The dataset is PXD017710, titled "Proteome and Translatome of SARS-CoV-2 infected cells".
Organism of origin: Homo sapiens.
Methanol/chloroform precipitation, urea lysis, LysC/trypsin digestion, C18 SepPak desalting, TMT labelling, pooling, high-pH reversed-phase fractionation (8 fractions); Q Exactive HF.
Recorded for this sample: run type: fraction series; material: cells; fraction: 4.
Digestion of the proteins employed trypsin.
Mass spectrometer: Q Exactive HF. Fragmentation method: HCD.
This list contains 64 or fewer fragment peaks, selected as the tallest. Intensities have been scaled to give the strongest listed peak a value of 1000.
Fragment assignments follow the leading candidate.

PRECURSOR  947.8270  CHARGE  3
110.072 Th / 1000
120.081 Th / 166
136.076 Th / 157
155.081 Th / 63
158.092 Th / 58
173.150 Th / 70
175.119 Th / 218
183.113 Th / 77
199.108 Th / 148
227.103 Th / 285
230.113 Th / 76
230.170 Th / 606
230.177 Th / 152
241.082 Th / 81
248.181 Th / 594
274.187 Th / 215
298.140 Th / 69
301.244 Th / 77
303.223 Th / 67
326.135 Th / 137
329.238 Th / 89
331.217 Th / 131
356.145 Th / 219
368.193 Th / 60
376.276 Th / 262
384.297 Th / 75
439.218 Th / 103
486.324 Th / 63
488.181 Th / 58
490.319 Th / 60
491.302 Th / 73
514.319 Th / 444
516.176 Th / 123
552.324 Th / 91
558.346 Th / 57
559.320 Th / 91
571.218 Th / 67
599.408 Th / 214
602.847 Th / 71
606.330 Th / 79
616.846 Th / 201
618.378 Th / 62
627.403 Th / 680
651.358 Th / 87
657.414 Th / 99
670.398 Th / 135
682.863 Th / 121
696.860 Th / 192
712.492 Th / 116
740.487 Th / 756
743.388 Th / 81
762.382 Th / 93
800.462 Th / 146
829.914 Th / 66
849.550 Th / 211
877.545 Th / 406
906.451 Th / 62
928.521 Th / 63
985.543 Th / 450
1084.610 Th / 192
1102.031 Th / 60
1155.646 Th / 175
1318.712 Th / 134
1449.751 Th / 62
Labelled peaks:
* 110.072 = immonium H
* 740.487 = b5
* 627.403 = b4
* 230.170 = tag ion
* 985.543 = y10
* 514.319 = b3
* 877.545 = b6
* 227.103 = int. PE
* 356.145 = int. PEE
* 175.119 = y1
* 274.187 = y2
* 599.408 = a4
* 849.550 = a6
* 616.846 = b9 2+
* 696.860 = b10 2+
* 1084.610 = y11
* 1155.646 = y12
* 136.076 = immonium Y
* 199.108 = int. PE-CO
* 800.462 = y8
* 1318.712 = y13
* 516.176 = int. PEEC(+57.02)
* 712.492 = a5
* 762.382 = b11 2+
* 559.320 = y5
* 552.324 = b8 2+
* 329.238 = b1
* 301.244 = a1
* 486.324 = a3
* 928.521 = y9
* 1449.751 = y14
* 158.092 = y1-NH3
Peptide: (+229.16)-VGQILHPEEC(+57.02)MYAVGQGALGVEVR 0.99
Elemental formula: C121[13C]4H202N33[15N]O37S2 | Precursor mass error: +2.7 ppm | Intensity explained: 70% | Cleavages seen: 17 of 23